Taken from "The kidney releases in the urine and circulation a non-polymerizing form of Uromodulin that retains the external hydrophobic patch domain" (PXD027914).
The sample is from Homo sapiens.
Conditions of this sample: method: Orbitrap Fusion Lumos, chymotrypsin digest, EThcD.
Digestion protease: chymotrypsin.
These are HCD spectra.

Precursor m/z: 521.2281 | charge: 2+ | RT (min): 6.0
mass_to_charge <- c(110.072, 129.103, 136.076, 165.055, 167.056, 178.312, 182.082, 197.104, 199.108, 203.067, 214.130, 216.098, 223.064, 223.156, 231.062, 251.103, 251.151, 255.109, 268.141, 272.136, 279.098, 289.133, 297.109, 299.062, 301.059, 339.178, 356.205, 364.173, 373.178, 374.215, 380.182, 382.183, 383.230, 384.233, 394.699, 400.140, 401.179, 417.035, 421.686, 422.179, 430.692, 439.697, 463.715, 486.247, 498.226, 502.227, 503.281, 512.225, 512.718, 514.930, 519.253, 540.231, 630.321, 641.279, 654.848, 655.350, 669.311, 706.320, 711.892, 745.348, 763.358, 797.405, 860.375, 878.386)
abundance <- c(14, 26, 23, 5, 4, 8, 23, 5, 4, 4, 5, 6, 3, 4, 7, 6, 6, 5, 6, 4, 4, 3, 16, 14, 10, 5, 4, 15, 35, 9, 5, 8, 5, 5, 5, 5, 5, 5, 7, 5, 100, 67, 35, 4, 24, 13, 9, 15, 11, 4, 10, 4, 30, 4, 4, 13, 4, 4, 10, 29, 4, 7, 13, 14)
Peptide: DRETKDN(deam)Y
Confidence in the match: very strong
Cleavages seen: 7 of 7
From protein: Protocadherin Fat 4 (FAT4, Q6V0I7)
Protein's organism: Homo sapiens
Precursor neutral mass: 1040.442 Da
Order not shown by the fragments: none
Ion assignments: {"136.076": "immonium Y", "182.082": "y(1)+", "203.067": "internal-DN(deam)-CO", "231.062": "internal-DN(deam)", "255.109": "b(2)-NH3+", "272.136": "b(2)+", "279.098": "y(2)-H2O+", "297.109": "y(2)+", "364.173": "b(6)-H2O++", "373.178": "b(6)++", "401.179": "b(3)+", "421.686": "b(7)-H2O++", "422.179": "b(7)-NH3++", "430.692": "b(7)++", "463.715": "y(7)++", "502.227": "b(4)+", "512.225": "precursor-H2O++", "512.718": "precursor-NH3++", "540.231": "y(4)+", "630.321": "b(5)+", "641.279": "y(5)+", "745.348": "b(6)+", "860.375": "b(7)+"}